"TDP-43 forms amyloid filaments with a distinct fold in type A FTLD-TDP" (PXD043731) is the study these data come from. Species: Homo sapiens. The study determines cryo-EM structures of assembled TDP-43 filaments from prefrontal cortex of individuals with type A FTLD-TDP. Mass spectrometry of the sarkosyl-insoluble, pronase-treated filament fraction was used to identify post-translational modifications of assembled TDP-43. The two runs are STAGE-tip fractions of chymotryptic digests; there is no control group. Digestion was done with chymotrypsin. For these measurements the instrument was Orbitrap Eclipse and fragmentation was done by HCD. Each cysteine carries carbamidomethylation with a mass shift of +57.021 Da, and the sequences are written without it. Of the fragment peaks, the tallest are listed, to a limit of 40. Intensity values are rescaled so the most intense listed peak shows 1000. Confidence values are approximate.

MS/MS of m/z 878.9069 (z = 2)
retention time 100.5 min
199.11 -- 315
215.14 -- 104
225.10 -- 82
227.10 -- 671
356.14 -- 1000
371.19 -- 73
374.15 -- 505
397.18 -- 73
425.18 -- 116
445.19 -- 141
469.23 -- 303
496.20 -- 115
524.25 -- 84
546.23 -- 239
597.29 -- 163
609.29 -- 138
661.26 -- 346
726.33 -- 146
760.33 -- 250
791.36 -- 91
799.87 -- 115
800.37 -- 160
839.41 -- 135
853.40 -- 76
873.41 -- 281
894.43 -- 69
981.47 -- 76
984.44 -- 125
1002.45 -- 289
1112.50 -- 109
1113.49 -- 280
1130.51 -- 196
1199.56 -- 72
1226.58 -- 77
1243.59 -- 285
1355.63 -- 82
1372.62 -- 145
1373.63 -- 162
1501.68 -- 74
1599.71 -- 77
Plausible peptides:
1) GTPEELQELVDTAHSM (prob. 99%)
Molecular formula: C73H117N19O29S | Monoisotopic mass: 1755.7985 Da | Share of listed intensity explained: 89% | Cleavages seen: 12 of 15 | Source protein: 1,4-alpha-glucan-branching enzyme (GBE1, Q04446) | Measured neutral mass: 1755.799 Da | Order taken from the database: G1-T2, H14-M16
Assigned peaks: y3 at 374.15; y4 at 445.19; y5 at 546.23; y6 at 661.26; y7 at 760.33; y8 at 873.41; y9 at 1002.45; y10 at 1130.51; y11 at 1243.59; y12 at 1372.62; y13 at 1501.68; y14^2+ at 799.87; y9-H2O at 984.44; y10-H2O at 1112.50; y10-NH3 at 1113.49; y11-NH3 at 1226.58; y12-NH3 at 1355.63; y14-NH3^2+ at 791.36; b5-H2O at 496.20; b6-H2O at 609.29; internal TP at 199.11; internal HS at 225.10; internal PE at 227.10; internal PEE at 356.14; internal ELQ at 371.19; internal TAHS at 397.18; internal DTAH at 425.18; internal PEEL at 469.23; internal PEELQ at 597.29; y14^2+ M+1 at 800.37; y12 M+1 at 1373.63